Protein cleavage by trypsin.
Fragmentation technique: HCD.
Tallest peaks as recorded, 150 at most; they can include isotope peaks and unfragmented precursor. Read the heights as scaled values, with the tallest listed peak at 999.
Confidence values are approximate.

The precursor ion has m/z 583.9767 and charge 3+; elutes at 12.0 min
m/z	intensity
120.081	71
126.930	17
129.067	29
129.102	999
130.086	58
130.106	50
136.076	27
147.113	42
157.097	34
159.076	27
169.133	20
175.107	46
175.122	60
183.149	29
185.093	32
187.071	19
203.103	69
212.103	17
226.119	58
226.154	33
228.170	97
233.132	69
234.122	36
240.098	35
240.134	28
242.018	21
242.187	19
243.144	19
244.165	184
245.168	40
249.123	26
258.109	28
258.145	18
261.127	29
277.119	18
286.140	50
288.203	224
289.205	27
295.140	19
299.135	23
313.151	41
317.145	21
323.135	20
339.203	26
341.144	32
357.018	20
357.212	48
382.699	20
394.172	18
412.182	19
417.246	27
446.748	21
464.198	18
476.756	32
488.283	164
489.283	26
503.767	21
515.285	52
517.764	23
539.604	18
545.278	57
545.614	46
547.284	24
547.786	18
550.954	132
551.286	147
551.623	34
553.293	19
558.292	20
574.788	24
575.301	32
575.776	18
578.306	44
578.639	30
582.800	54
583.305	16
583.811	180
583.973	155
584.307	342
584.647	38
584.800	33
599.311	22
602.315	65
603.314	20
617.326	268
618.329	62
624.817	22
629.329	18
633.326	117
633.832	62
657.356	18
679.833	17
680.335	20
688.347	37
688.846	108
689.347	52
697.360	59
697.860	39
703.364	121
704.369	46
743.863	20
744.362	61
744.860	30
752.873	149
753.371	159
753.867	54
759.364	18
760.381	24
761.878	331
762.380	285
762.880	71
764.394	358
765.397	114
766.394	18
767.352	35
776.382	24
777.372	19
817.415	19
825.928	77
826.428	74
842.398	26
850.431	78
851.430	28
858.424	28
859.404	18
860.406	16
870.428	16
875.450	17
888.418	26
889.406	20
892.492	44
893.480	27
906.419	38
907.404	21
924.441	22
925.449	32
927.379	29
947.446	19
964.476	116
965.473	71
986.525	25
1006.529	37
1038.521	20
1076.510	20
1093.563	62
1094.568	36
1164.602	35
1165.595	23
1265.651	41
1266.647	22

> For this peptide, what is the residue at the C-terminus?
R, arginine.

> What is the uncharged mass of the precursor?
Multiplying (m/z − 1.00728) by 3 gives a neutral mass of 1748.908 Da.

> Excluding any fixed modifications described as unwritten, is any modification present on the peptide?
No.

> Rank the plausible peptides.
VKEQTASNKFEAEIR
Confidence in the match: confident

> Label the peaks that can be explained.
y6 at 764.39, y13^2 at 761.88, y13^2 iso1 at 762.38, y5 at 617.33, y2 at 288.20, y4 at 488.28, y13-NH3^2 at 753.37, precursor^3 at 583.97, y13-H2O^2 at 752.87, y14^3 iso1 at 551.29, y14^3 at 550.95, y11^2 at 633.33, y6 iso1 at 765.40, y12-NH3^2 at 688.85, b2 at 228.17, y14^2 at 825.93, y14^2 iso1 at 826.43, imm. F at 120.08, y13^2 iso2 at 762.88, y5 iso1 at 618.33, y11^2 iso1 at 633.83, y9 at 1093.56, y1 at 175.12, y12^2 at 697.36, y13-NH3^2 iso1 at 753.87, y12-NH3^2 iso1 at 689.35, b3 at 357.21, precursor-NH3^3 at 578.31, y7 at 892.49, y11 at 1265.65, y12^2 iso1 at 697.86, y8 at 1006.53, y12-H2O^2 at 688.35, y9 iso1 at 1094.57, int EQ-H2O at 240.10, y10 at 1164.60, y14^3 iso2 at 551.62, precursor-NH3^3 iso1 at 578.64, int EQ at 258.11, b8 at 858.42, int KE-H2O at 240.13, y2 iso1 at 289.21, int AS at 159.08, y3 at 417.25, b3-H2O at 339.20, int FE-CO at 249.12, y4 iso1 at 489.28, b9 at 986.53, y9^2 at 547.28, y5-H2O at 599.31, y11 iso1 at 1266.65, y11-NH3^2 at 624.82, y7^2 at 446.75, y8^2 at 503.77, y6^2 at 382.70, b10-H2O^2 at 558.29, b4^2 at 243.14, y14-NH3^2 at 817.42, y9^2 iso1 at 547.79, int KE at 258.15, y6 iso2 at 766.39, int FE at 277.12, b6 at 657.36, y7-NH3 at 875.45